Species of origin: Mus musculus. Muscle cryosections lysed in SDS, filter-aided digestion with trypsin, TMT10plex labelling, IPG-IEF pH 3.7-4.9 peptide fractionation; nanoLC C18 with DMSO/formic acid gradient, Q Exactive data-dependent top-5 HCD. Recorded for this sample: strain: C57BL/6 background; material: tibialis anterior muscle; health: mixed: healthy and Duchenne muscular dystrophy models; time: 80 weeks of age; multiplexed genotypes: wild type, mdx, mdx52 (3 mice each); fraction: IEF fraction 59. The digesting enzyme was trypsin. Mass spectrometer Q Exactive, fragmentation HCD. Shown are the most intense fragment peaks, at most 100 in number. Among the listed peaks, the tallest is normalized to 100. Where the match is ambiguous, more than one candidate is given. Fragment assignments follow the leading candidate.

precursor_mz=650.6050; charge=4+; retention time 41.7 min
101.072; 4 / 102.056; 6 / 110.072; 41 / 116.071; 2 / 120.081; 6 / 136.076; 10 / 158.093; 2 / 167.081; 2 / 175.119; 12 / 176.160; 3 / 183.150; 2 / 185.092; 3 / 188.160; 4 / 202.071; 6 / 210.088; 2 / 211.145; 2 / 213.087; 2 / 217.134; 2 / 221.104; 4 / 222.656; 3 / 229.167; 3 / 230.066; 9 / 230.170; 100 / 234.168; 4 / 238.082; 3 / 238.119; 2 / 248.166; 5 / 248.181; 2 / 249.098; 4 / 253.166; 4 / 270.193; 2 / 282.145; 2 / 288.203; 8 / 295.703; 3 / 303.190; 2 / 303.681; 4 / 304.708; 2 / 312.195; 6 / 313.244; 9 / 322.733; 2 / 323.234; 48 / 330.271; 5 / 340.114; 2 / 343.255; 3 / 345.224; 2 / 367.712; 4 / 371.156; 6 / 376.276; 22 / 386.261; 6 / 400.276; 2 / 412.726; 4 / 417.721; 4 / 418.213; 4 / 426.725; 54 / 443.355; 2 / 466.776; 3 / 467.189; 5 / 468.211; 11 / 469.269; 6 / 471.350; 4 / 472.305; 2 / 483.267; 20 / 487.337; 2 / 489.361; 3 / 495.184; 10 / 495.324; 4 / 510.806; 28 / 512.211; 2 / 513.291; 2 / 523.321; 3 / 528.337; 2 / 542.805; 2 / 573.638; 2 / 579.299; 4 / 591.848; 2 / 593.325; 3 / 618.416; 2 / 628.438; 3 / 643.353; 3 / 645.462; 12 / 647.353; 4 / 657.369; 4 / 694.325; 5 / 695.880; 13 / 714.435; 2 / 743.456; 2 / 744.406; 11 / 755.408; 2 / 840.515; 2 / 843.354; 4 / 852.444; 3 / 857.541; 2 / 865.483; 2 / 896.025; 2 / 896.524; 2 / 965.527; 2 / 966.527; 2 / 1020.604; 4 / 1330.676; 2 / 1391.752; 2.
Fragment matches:
* 230.170 = whole tag
* 426.725 = b4++
* 323.234 = y3++
* 110.072 = immonium H
* 510.806 = y6++
* 376.276 = y1
* 483.267 = b5++
* 695.880 = y10++
* 645.462 = y3
* 468.211 = int(PPSAD)
* 744.406 = y11++
* 136.076 = immonium Y
* 120.081 = immonium F
* 102.056 = immonium E
* 371.156 = int(PSAD)
* 417.721 = b4-H2O++
* 418.213 = b4-NH3++
* 647.353 = y9++
* 1020.604 = y6
* 101.072 = immonium Q
* 628.438 = y3-NH3
* 852.444 = b4
* 185.092 = int(PS)
* 270.193 = int(LR)
* 966.527 = b5 isotope
* 965.527 = b5
* 865.483 = y13-H2O++
* 167.081 = int(PS-H2O)
* 840.515 = y5-NH3
* 857.541 = y5
* 743.456 = y4-NH3
* 213.087 = int(PD)
* 282.145 = int(PPS)
Peptide call: (tmt)-EQHK(succ)LFPPSADYPDLRK(tmt)
Confidence: fair, 80%
Competing matches: none in contention
Neutral mass: 2598.391 Da